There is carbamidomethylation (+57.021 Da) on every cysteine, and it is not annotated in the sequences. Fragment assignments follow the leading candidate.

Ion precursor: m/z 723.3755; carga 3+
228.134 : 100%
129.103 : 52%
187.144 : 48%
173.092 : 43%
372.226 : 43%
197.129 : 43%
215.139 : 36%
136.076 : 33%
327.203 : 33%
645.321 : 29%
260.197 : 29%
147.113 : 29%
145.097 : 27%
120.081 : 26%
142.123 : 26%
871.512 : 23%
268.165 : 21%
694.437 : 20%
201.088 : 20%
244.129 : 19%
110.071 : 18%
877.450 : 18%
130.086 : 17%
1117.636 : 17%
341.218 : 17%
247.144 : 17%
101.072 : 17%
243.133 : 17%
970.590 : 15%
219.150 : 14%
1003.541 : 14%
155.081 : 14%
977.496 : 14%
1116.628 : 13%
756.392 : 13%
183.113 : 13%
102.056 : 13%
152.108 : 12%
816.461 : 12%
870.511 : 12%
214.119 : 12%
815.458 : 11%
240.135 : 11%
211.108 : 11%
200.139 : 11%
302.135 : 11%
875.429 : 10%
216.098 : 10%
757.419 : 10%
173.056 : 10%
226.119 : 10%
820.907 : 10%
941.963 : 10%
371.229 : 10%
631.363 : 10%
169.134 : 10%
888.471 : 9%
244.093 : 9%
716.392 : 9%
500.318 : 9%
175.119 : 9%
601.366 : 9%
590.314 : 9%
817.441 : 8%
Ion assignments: y1-H2O = 129.103 | a2 = 187.144 | b2-H2O = 197.129 | b2 = 215.139 | y2 = 260.197 | y1 = 147.113 | b3-H2O = 268.165 | imm. H = 110.071 | y15++ = 877.450 | y1-NH3 = 130.086 | y9 isotope = 1117.636 | y8 = 1003.541 | y17++ = 977.496 | y9 = 1116.628 | y13++ = 756.392 | imm. E = 102.056 | internal TAE = 302.135 | y7 = 875.429 | y14++ = 820.907 | y16++ = 941.963 | y3-H2O = 371.229 | y5 = 631.363
Call: LTAELENGSHLKEDLEELK - 0.99
Elemental formula: C93H154N24O35
Mass error: +1.8 ppm
Matched intensity: 37%
Bond coverage: 11 of 18
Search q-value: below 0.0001
Organism: Neurospora crassa

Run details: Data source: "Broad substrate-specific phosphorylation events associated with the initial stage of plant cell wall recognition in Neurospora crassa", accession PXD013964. Material from Neurospora crassa was analysed. Sample details: strain: FGSC 2489; genotype: wild type; medium: Vogel's salts, pre-grown on 2% sucrose; treatment: D-galacturonic acid + L-rhamnose; dose: 1 mM each; time: 2 minute. Proteolysis: trypsin. Analysis was carried out on Q Exactive.